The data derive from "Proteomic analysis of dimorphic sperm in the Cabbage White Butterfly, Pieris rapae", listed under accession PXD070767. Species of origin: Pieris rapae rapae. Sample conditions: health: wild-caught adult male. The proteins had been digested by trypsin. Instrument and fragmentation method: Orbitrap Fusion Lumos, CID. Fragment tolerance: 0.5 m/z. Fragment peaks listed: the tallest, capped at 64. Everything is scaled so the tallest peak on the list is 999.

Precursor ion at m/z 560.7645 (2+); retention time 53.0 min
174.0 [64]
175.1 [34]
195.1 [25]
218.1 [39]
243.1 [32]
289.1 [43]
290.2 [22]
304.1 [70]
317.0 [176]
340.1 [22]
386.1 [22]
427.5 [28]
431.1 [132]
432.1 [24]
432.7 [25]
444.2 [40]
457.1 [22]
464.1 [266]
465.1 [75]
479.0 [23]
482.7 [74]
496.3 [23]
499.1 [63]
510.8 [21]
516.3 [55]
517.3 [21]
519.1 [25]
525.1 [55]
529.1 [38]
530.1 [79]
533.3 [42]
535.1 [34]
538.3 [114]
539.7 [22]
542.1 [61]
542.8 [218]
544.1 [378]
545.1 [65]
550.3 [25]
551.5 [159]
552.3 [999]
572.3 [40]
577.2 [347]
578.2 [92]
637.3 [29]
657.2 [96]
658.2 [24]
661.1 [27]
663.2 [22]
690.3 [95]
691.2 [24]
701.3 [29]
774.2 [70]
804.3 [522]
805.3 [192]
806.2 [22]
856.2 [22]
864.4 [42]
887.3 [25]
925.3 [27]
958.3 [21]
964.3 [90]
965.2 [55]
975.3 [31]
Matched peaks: [(175.1, "y1"), (304.1, "y2"), (317.0, "b2"), (431.1, "b3"), (432.1, "b3 isotope"), (464.1, "y3"), (465.1, "y3 isotope"), (544.1, "b4"), (545.1, "b4 isotope"), (551.5, "p-H2O(2+)"), (577.2, "y4"), (578.2, "y4 isotope"), (657.2, "b5"), (658.2, "b5 isotope"), (690.3, "y5"), (691.2, "y5 isotope"), (804.3, "y6"), (805.3, "y6 isotope"), (964.3, "y7"), (965.2, "y7 isotope")]
What it could be: {"(cam)-VC(cam)NILC(cam)ER": "90%"}
Precursor mass error: -1.8 ppm
Matched intensity: 51%
Bond coverage: 7 of 7
Stretches of unproven order: none